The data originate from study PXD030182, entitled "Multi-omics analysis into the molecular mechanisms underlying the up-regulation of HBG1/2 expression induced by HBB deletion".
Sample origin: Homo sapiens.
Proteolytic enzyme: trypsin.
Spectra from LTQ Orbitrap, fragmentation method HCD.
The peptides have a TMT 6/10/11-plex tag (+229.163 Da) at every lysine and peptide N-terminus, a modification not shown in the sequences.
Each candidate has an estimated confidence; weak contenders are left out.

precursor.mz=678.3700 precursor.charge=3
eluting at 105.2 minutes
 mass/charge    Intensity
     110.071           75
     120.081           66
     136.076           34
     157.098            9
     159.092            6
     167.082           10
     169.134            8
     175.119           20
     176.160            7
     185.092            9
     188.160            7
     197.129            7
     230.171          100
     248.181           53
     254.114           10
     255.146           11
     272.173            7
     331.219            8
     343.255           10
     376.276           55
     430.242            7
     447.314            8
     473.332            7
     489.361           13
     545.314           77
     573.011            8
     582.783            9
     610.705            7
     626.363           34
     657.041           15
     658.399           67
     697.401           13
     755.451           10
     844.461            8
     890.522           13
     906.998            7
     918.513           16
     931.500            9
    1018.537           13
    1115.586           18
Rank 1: SLDLPYPSSFAPVSAPR (0.99)
Precursor mass error: +2.4 ppm
Intensity explained: 65%
Bonds covered: 12 of 16
Organism: Homo sapiens
Order not shown by the fragments: S1-D3, P12-V13, S14-A15
Assignments:
immonium F	120.081
immonium Y	136.076
int(PS-CO)	157.098
int(PS-H2O)	167.082
int(PV-CO)	169.134
y1	175.119
int(PS)	185.092
int(PV)	197.129
cleaved tag	230.171
y2-NH3	255.146
y2	272.173
y4	430.242
b3	545.314
y6	626.363
b4	658.399
y7	697.401
b5	755.451
y8	844.461
a6	890.522
b6	918.513
y9	931.500
y10	1018.537
y11	1115.586